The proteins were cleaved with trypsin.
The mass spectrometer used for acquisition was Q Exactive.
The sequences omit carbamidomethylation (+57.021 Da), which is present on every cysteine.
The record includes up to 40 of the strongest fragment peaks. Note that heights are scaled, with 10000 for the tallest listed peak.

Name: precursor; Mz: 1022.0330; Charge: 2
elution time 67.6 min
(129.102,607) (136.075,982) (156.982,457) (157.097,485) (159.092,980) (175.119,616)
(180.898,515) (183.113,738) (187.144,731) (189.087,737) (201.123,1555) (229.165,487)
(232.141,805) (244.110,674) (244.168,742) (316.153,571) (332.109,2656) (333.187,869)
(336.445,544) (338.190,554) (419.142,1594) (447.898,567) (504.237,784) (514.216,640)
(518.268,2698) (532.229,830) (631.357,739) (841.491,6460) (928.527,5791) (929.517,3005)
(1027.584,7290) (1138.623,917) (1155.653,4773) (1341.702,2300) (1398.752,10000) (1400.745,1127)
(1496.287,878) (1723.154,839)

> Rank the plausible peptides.
* LSTDDIGWQVSPLINATGR, secure

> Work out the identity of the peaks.
imm W: 159.092
y1: 175.119
b2-H2O: 183.113
internal-ST: 189.087
b2: 201.123
y2: 232.141
internal-GW: 244.110
internal-TDD: 332.109
y3: 333.187
internal-STDD: 419.142
b5-H2O: 514.216
y5: 518.268
b5: 532.229
y6: 631.357
y8: 841.491
y9: 928.527
y10: 1027.584
y11-NH3: 1138.623
y11: 1155.653
y13: 1398.752

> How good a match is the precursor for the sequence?
+4.0 ppm, based on a calculated m/z of 1022.0289.